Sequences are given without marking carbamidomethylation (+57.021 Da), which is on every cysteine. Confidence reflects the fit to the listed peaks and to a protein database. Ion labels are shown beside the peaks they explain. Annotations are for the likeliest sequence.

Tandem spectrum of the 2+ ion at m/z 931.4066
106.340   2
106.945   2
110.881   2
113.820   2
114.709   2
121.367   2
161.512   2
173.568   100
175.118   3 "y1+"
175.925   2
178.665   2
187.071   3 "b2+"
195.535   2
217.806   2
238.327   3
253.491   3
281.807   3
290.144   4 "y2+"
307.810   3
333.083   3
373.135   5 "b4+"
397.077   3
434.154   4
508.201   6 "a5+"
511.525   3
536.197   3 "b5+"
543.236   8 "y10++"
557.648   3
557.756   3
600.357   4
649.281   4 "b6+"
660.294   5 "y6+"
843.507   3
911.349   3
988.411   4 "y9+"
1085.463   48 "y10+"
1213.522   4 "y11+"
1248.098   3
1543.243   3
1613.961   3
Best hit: DAEGYLQPPCAPGTDDR
Certainty: very high, 99%
Runners-up: -
Mods: only the fixed ones; Chemical formula: C77H116N22O30S; Calculated monoisotopic mass: 1860.7948 Da; Precursor mass error: +2.0 ppm

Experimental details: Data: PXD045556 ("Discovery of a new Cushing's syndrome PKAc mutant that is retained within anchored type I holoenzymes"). Species in the dataset: Escherichia coli and Homo sapiens. Conditions of this sample: material: purified recombinant PKA catalytic subunit; genotype: PKAc W196G; method: nano-LC C18, Orbitrap Fusion, HCD DDA.